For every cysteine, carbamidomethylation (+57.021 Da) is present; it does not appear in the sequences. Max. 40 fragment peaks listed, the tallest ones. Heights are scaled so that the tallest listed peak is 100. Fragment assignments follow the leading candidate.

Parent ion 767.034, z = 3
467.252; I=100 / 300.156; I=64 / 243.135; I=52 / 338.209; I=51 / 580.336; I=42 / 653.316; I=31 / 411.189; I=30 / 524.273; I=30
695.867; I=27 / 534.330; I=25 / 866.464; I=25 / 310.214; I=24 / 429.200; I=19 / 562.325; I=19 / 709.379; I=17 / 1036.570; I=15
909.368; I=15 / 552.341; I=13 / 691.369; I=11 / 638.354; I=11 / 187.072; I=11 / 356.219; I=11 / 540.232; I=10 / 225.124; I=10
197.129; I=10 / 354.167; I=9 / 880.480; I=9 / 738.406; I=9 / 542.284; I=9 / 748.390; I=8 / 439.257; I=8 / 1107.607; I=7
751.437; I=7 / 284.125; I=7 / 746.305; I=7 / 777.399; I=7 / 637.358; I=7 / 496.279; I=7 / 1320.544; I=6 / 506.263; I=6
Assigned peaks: 638.354: y5 | 695.867: y13 2+ | 746.305: b6 | 751.437: y6 | 777.399: y14 2+ | 866.464: y7 | 909.368: b7 | 1036.570: y9 | 1107.607: y10 | 1320.544: b12
Putative IDs:
  VNE[Methyl]DE[Methyl]MYPGEAGIDIYNLTK - very low, 20%
  VNE[Methyl]D[Methyl]EMYPGEAGIDIYNLTK - very low, 10%
  VNED[Methyl]E[Methyl]MYPGEAGIDIYNLTK - very low, 10%
Positional isomers that this scan does not fully resolve.
Observed mass: 2298.080 Da

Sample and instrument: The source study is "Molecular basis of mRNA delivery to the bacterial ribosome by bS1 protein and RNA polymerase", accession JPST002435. organism=Escherichia coli. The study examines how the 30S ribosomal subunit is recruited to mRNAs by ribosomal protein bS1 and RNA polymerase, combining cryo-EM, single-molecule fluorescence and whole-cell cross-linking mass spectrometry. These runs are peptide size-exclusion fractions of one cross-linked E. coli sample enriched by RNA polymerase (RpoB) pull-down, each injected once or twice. Sample conditions: fraction: peptide SEC fraction 8. The peptides result from digestion with trypsin. The peptide ions were fragmented by HCD; the mass spectrometer was Orbitrap Fusion Lumos.